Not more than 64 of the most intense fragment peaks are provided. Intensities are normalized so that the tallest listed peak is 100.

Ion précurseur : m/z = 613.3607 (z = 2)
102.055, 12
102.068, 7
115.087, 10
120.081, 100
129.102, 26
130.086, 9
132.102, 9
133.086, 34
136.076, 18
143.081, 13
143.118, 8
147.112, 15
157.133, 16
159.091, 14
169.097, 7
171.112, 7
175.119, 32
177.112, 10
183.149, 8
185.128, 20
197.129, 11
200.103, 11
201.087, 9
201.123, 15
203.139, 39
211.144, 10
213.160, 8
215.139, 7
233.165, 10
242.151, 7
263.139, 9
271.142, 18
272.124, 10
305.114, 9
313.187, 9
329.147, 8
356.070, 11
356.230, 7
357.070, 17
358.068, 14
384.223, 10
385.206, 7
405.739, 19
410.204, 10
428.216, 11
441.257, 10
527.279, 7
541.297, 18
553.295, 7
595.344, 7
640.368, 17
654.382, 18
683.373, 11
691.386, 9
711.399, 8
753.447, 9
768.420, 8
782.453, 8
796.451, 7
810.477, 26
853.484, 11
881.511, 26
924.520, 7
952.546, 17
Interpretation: VGVGDVLIGAAALA
Confidence: 99%
Modifications: none
Formula: C55H96N14O17
Mass error: -0.8 ppm
Bond coverage: 9 of 13
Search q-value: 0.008
Fragment ions:
102.055, 12 none
102.068, 7 none
115.087, 10 none
120.081, 100 none
129.102, 26 a2+
130.086, 9 none
132.102, 9 none
133.086, 34 none
136.076, 18 none
143.081, 13 none
143.118, 8 none
147.112, 15 none
157.133, 16 none
159.091, 14 none
169.097, 7 none
171.112, 7 none
175.119, 32 none
177.112, 10 none
183.149, 8 none
185.128, 20 y2-H2O+
197.129, 11 none
200.103, 11 GAA internal
201.087, 9 none
201.123, 15 none
203.139, 39 y2+
211.144, 10 none
213.160, 8 none
215.139, 7 none
233.165, 10 none
242.151, 7 IGA internal
263.139, 9 none
271.142, 18 GAAA internal
272.124, 10 VGD internal
305.114, 9 none
313.187, 9 b4+
329.147, 8 GVGD internal
356.070, 11 none
356.230, 7 none
357.070, 17 none
358.068, 14 none
384.223, 10 none
385.206, 7 GDVL internal
405.739, 19 none
410.204, 10 b5-H2O+
428.216, 11 b5+
441.257, 10 none
527.279, 7 b6+
541.297, 18 none
553.295, 7 none
595.344, 7 none
640.368, 17 b7+
654.382, 18 none
683.373, 11 none
691.386, 9 none
711.399, 8 none
753.447, 9 b8+
768.420, 8 none
782.453, 8 none
796.451, 7 none
810.477, 26 b9+
853.484, 11 none
881.511, 26 b10+
924.520, 7 none
952.546, 17 b11+

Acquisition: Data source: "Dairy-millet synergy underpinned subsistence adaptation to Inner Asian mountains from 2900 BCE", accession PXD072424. Conditions of this sample: organism: Homo sapiens; material: dental calculus; extract: EDTA demineralization, FASP tryptic digest. The digest was prepared with trypsin. Source instrument: Q Exactive HF.